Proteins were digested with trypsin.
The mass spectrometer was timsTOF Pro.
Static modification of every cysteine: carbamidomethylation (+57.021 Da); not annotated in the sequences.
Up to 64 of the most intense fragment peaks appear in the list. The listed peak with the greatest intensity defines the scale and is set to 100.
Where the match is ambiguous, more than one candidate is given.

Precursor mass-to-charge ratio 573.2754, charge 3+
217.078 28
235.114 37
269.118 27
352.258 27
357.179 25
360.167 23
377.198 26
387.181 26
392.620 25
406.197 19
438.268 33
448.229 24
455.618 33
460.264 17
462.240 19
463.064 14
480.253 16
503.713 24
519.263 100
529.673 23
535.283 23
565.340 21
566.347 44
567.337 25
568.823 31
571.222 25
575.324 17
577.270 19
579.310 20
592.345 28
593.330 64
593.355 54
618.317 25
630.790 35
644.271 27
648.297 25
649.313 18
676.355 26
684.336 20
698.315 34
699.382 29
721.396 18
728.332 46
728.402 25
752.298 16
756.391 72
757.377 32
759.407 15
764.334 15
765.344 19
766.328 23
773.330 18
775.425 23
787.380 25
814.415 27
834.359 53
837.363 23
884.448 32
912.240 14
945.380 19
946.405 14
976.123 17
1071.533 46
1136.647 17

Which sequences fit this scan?
1) ERPPLYQADEAAAMR: almost certain, 99%

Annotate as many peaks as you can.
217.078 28 none
235.114 37 none
269.118 27 b2-NH3
352.258 27 none
357.179 25 none
360.167 23 y3-NH3
377.198 26 y3
387.181 26 none
392.620 25 none
406.197 19 none
438.268 33 none
448.229 24 y4
455.618 33 none
460.264 17 none
462.240 19 b4-H2O
463.064 14 none
480.253 16 b4
503.713 24 none
519.263 100 y5
529.673 23 none
535.283 23 none
565.340 21 a5
566.347 44 none
567.337 25 none
568.823 31 none
571.222 25 none
575.324 17 b5-H2O
577.270 19 none
579.310 20 none
592.345 28 none
593.330 64 b5
593.355 54 none
618.317 25 none
630.790 35 none
644.271 27 none
648.297 25 y6
649.313 18 none
676.355 26 none
684.336 20 none
698.315 34 b13-NH3 2+
699.382 29 none
721.396 18 none
728.332 46 none
728.402 25 a6
752.298 16 none
756.391 72 b6
757.377 32 none
759.407 15 none
764.334 15 none
765.344 19 none
766.328 23 none
773.330 18 none
775.425 23 none
787.380 25 none
814.415 27 none
834.359 53 y8
837.363 23 none
884.448 32 b7
912.240 14 none
945.380 19 y9-NH3
946.405 14 none
976.123 17 none
1071.533 46 none
1136.647 17 none

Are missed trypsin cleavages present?
It has none.

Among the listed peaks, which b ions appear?
b4, b5, b6 and b7.

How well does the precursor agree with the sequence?
Since the calculated m/z is 573.2824, the error works out to -12.2 ppm.

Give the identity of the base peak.
m/z 519.263 is assigned as y5, that is, the last 5 residues (AAAMR), charge 1+.